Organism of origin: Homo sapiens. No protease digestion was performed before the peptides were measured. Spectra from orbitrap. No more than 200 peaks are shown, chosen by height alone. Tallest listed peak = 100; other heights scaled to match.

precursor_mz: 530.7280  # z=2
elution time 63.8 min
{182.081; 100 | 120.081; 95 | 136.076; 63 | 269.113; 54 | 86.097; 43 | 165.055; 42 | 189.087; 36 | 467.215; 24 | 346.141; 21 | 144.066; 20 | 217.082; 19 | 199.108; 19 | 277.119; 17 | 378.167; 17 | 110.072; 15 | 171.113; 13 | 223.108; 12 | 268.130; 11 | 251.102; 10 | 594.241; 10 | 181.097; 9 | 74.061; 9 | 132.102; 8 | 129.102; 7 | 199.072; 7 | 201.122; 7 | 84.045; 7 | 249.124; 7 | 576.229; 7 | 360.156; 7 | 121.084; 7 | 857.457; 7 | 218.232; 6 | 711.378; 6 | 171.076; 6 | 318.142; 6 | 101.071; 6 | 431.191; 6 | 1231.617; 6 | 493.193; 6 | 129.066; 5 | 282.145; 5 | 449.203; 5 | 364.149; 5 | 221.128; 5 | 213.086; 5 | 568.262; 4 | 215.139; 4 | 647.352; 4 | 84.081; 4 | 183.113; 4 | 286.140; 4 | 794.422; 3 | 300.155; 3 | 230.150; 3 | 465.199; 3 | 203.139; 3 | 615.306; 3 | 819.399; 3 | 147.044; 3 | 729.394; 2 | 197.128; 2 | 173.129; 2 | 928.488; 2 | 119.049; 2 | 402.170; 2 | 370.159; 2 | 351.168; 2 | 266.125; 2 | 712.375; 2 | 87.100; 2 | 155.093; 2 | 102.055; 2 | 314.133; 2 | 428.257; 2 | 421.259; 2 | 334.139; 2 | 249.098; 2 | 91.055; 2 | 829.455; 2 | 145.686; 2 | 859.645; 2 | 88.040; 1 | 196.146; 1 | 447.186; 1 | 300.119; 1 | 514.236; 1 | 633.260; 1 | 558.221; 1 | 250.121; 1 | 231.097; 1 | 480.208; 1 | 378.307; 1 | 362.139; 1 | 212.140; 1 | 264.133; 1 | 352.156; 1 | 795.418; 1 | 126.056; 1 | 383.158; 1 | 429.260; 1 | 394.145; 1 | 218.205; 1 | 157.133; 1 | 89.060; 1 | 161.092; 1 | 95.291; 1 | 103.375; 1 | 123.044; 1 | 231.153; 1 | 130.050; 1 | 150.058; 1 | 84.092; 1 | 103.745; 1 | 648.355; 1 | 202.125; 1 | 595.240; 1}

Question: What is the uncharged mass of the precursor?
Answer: It is 1059.441 Da, since (m/z − 1.00728) × 2 gives that value.

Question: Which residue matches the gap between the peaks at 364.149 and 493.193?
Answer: The distance between the peaks is 129.044, which fits the residue mass of glutamate (E), 129.043.

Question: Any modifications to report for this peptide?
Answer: No reportable modification.

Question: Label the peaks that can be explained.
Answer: y1 +Y 182.081, y2 +S 269.113, y3 +T 370.159, y4 +P 467.215, y5 +T 568.262, b2 +DT 217.082, b3 +F 364.149, b4 +E 493.193, b5 +T 594.241, y2-H2O 251.102, y4-H2O 449.203, b2-H2O 199.072, b3-H2O 346.141, b5-H2O 576.229, a1 88.040, a2 189.087, a4 465.199, int. TP-CO 171.113, int. TP-H2O 181.097, int. TP 199.108, int. ET-H2O 213.086, int. TF-CO 221.128, int. ET 231.097, int. TF 249.124, int. PTS-H2O 268.130, int. FE 277.119, int. TPT-H2O 282.145, int. PTS 286.140, int. TPT 300.155, int. TFE-H2O 360.156, int. TFE 378.167, imm(T) 74.061, imm(E-H2O) 84.045, imm(E) 102.055, imm(F) 120.081, imm(Y) 136.076, imm(F) M+1 121.084, b5 M+1 595.240

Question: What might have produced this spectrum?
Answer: {"DTFETPTSY": 0.99}

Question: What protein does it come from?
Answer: Triple functional domain protein (TRIO, O75962), residues 2857 to 2865.